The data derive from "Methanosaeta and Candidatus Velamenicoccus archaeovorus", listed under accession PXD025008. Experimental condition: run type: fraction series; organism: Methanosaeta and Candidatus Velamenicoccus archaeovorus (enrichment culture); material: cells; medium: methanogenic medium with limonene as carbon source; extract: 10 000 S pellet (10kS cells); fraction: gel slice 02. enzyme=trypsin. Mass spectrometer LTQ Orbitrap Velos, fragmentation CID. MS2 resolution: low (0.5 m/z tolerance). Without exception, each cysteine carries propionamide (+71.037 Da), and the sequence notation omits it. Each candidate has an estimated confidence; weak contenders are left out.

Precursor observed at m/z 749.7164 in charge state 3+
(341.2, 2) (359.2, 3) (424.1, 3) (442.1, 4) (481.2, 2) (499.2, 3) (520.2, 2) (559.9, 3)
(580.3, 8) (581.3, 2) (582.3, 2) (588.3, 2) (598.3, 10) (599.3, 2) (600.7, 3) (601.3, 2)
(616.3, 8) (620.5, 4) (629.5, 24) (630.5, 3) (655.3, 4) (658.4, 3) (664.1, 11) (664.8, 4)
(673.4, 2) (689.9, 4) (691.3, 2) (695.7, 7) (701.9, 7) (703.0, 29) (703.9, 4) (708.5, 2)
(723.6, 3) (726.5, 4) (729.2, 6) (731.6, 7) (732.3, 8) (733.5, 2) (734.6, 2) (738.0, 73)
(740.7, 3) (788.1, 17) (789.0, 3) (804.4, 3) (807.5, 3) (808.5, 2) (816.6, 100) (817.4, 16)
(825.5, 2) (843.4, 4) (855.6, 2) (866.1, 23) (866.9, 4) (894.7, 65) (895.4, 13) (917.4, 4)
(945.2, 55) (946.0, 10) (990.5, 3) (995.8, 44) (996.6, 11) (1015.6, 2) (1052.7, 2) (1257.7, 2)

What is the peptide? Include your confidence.
- SGLTTGVGAVFGGQSGTHITSGGAK, confident, 99%

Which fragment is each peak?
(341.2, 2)[b4-H2O] (359.2, 3)[b4] (424.1, 3)[unassigned] (442.1, 4)[unassigned] (481.2, 2)[unassigned] (499.2, 3)[unassigned] (520.2, 2)[y6] (559.9, 3)[unassigned]
(580.3, 8)[unassigned] (581.3, 2)[unassigned] (582.3, 2)[unassigned] (588.3, 2)[unassigned] (598.3, 10)[b7-H2O] (599.3, 2)[b7-H2O iso1] (600.7, 3)[y13++] (601.3, 2)[unassigned]
(616.3, 8)[unassigned] (620.5, 4)[unassigned] (629.5, 24)[y14++] (630.5, 3)[unassigned] (655.3, 4)[b8-H2O] (658.4, 3)[unassigned] (664.1, 11)[y22+++] (664.8, 4)[unassigned]
(673.4, 2)[b8] (689.9, 4)[unassigned] (691.3, 2)[unassigned] (695.7, 7)[unassigned] (701.9, 7)[unassigned] (703.0, 29)[y15++] (703.9, 4)[unassigned] (708.5, 2)[unassigned]
(723.6, 3)[unassigned] (726.5, 4)[b9-H2O] (729.2, 6)[unassigned] (731.6, 7)[unassigned] (732.3, 8)[unassigned] (733.5, 2)[unassigned] (734.6, 2)[unassigned] (738.0, 73)[unassigned]
(740.7, 3)[unassigned] (788.1, 17)[y17++] (789.0, 3)[unassigned] (804.4, 3)[unassigned] (807.5, 3)[unassigned] (808.5, 2)[unassigned] (816.6, 100)[y18++] (817.4, 16)[unassigned]
(825.5, 2)[unassigned] (843.4, 4)[b10] (855.6, 2)[unassigned] (866.1, 23)[y19++] (866.9, 4)[unassigned] (894.7, 65)[y20++] (895.4, 13)[unassigned] (917.4, 4)[unassigned]
(945.2, 55)[y21++] (946.0, 10)[unassigned] (990.5, 3)[b11] (995.8, 44)[y22++] (996.6, 11)[unassigned] (1015.6, 2)[unassigned] (1052.7, 2)[unassigned] (1257.7, 2)[y14]